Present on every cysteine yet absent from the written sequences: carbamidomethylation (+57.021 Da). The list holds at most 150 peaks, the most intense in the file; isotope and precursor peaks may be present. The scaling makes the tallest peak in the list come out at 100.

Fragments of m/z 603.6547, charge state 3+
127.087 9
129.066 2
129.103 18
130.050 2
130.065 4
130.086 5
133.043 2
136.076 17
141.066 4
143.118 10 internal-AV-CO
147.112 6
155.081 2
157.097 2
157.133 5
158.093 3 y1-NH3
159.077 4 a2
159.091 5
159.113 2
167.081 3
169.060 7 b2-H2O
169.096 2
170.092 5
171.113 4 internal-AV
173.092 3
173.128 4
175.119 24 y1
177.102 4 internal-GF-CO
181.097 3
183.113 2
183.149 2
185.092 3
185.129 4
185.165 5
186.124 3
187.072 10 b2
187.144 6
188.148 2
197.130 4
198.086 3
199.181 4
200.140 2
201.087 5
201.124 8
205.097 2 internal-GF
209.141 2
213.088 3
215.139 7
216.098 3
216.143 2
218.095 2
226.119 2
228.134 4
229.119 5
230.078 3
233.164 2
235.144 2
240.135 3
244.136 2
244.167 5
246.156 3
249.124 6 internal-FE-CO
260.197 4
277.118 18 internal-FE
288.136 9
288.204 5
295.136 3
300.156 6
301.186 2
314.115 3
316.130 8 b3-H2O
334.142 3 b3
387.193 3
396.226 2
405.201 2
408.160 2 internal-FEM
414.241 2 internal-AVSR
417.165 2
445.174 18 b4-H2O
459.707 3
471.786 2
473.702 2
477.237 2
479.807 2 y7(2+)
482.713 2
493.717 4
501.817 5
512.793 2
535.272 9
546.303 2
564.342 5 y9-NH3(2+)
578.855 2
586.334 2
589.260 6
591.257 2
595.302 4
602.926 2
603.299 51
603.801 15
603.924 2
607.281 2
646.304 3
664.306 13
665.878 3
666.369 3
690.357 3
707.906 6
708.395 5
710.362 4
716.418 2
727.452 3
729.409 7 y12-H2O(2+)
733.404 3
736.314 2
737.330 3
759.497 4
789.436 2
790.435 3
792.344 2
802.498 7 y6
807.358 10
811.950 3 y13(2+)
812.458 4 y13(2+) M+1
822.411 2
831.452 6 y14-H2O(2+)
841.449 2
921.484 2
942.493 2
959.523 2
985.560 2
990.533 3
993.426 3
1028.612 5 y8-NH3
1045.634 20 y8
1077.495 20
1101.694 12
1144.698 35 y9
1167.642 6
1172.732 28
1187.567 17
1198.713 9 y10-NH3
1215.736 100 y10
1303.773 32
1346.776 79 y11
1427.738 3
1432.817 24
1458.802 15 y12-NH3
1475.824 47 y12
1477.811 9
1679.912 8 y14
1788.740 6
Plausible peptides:
* EGFEMAVSRPK[Carbamyl]VIFR (confidence 60%)

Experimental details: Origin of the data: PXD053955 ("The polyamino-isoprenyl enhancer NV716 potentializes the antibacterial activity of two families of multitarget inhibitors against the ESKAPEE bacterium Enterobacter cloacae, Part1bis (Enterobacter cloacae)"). Organism(s): Enterobacter cloacae. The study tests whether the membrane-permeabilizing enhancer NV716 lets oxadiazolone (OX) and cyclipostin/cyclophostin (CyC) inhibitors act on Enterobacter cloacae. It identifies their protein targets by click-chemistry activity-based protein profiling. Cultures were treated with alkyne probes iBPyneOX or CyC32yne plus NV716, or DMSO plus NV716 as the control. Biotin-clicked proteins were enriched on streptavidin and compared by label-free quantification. Experimental condition: strain: ATCC 23355; material: cell lysate; extract: streptavidin enrichment of click-labelled proteins. enzyme=trypsin. The instrument used was Q Exactive Plus. Fragment m/z values are singly charged equivalents where a charge could be assigned, and as recorded otherwise.